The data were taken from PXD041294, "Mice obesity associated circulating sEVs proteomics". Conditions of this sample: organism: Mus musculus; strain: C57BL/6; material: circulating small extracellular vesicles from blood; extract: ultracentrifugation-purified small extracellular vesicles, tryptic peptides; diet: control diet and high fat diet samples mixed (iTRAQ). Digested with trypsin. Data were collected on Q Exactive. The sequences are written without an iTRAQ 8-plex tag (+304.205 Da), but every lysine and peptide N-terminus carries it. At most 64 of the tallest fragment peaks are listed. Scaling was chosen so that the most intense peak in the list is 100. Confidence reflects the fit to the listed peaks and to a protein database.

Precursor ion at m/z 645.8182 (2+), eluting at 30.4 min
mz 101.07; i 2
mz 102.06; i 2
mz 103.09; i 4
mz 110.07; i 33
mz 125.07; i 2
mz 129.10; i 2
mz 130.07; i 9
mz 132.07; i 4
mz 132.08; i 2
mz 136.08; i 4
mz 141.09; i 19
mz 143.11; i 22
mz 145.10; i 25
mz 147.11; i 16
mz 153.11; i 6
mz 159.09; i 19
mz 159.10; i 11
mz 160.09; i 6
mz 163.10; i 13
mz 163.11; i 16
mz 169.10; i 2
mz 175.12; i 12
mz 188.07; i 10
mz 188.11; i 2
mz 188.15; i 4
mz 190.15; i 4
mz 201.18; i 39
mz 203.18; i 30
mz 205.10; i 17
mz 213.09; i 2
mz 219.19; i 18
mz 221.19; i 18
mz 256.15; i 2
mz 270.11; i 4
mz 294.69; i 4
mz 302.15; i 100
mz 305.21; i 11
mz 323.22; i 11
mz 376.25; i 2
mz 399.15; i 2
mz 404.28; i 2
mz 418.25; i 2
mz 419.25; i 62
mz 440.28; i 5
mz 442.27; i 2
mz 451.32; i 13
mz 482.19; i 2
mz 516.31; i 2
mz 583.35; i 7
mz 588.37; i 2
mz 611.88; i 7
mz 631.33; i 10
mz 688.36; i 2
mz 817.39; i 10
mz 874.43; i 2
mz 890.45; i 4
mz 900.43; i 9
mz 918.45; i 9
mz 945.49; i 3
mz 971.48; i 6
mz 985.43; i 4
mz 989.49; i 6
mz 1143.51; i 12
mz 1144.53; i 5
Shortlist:
1) NPDGETAPW (0.99)
PTMs: only the fixed ones
Calculated mass: 1289.6195 Da
Mass error: +1.8 ppm
Intensity explained: 38%
Measured neutral mass: 1289.622 Da
Peptide ends: one end was not made by the enzyme
Explained peaks: 205.10 (y1), 302.15 (y2), 419.25 (b1), 516.31 (b2), 631.33 (b3), 688.36 (b4), 817.39 (b5), 918.45 (b6), 989.49 (b7), 900.43 (b6-H2O), 971.48 (b7-H2O), 890.45 (a6), 270.11 (internal PDG), 399.15 (internal PDGE), 102.06 (imm(E)), 159.09 (imm(W))